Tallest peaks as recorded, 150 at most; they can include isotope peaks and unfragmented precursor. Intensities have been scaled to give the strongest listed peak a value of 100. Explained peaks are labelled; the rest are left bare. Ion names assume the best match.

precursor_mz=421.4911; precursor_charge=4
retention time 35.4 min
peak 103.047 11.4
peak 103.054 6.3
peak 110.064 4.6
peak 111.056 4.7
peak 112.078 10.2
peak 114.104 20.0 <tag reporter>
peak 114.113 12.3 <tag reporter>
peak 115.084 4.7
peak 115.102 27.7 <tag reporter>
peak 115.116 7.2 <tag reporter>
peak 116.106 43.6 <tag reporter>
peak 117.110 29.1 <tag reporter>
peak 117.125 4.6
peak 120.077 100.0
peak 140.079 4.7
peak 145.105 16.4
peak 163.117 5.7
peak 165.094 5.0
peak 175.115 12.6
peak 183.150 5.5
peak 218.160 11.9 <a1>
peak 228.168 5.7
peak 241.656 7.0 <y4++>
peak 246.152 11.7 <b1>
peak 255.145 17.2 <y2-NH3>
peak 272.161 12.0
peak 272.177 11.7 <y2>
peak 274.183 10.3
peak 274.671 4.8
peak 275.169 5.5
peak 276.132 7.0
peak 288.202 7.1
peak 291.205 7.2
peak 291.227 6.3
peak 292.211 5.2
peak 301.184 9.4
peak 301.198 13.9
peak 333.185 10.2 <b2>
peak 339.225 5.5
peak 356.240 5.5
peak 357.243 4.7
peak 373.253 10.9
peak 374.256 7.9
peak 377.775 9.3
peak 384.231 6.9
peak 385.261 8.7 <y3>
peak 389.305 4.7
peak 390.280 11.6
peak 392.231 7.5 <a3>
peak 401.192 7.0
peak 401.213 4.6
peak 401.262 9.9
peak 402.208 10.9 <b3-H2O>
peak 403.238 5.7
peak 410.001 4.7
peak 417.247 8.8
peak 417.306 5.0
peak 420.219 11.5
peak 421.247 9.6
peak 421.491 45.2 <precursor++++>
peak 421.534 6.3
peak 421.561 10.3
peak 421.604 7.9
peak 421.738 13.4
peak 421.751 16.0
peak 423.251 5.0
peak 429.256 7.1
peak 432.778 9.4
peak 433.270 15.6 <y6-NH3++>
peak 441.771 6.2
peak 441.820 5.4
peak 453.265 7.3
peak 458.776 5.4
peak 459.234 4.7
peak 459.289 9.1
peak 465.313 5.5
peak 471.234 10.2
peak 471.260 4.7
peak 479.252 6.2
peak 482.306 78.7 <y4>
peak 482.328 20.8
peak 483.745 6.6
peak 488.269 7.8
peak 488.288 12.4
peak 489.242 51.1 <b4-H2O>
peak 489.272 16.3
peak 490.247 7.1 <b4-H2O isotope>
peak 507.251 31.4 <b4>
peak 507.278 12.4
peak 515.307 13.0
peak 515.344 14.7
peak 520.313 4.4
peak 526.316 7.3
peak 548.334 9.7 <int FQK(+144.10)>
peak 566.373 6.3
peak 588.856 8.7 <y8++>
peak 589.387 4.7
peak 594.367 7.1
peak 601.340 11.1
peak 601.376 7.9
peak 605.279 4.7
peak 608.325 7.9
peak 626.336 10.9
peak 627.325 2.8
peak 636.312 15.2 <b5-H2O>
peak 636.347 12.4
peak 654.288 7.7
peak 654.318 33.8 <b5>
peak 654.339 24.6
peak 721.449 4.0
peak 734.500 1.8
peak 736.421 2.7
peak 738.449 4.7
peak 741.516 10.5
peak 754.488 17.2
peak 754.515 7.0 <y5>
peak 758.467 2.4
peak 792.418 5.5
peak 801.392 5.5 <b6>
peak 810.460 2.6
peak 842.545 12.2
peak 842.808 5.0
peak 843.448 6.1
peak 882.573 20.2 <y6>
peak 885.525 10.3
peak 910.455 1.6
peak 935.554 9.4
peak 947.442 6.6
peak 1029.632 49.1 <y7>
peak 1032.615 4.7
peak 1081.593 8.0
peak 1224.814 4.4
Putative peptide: (+144.10)-TSSSFFQK(+144.10)PIPR
Assignment confidence: high, 99%
Monoisotopic mass: 1681.9395 Da
Error: -2.5 ppm
Cleavages seen: 9 of 11
Order not shown by the fragments: P11-R12

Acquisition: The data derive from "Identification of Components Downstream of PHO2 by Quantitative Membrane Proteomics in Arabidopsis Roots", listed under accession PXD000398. This one is from Arabidopsis thaliana. Recorded for this sample: material: root; fraction: SCX fraction 48. The protease used was trypsin. Acquired on TripleTOF 5600.